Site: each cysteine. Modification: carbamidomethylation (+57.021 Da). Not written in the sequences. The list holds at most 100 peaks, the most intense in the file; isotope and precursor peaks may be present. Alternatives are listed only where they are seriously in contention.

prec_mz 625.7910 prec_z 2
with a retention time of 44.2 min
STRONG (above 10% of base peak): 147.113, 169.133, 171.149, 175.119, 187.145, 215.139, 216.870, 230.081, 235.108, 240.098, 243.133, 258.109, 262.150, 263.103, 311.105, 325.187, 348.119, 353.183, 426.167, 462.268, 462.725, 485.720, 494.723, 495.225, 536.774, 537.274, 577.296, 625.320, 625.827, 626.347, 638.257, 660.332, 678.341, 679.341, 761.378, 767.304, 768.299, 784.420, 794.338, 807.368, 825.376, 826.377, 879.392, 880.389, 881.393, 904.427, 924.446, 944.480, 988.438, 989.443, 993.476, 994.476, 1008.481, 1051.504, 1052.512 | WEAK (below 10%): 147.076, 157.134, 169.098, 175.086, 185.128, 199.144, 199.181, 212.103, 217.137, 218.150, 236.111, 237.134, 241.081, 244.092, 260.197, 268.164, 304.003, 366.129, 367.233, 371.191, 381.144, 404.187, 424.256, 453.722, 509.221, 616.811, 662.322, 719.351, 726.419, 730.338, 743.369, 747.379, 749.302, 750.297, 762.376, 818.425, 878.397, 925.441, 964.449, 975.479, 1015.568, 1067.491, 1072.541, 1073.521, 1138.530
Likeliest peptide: EQLIEECMAK [0.99]
Formula: C51H87N13O19S2 | Theoretical neutral mass: 1249.5683 Da | Bonds covered: 7 of 9 | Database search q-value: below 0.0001 | Protein match: Large ribosomal subunit protein mL64 (GADD45GIP1, A1A4P4) | Precursor neutral mass: 1249.567 Da
Interpreted peaks:
- y1, 147.113
- y2, 218.150
- b2-H2O, 240.098
- b2-NH3, 241.081
- b2, 258.109
- b3-H2O, 353.183
- b3, 371.191
- y4, 509.221
- y5, 638.257
- y6-H2O, 749.302
- y6, 767.304
- y7, 880.389
- y7 isotope, 881.393
- y8, 993.476
- y8 isotope, 994.476
Likely interfering peptide: DFYM[Oxidation]TDSISR/2 at m/z 625.77, with y1 175.119, y2 262.150, b2 263.103, b3 426.167, y4 462.268, y5 577.296, y6 678.341, y7 825.376, y8 988.438

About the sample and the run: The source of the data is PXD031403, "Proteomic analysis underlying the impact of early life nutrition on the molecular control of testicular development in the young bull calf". Species: Bos taurus. Sample details: material: testes parenchyma. enzyme=trypsin. Spectra were acquired by HCD fragmentation; the instrument was Q Exactive.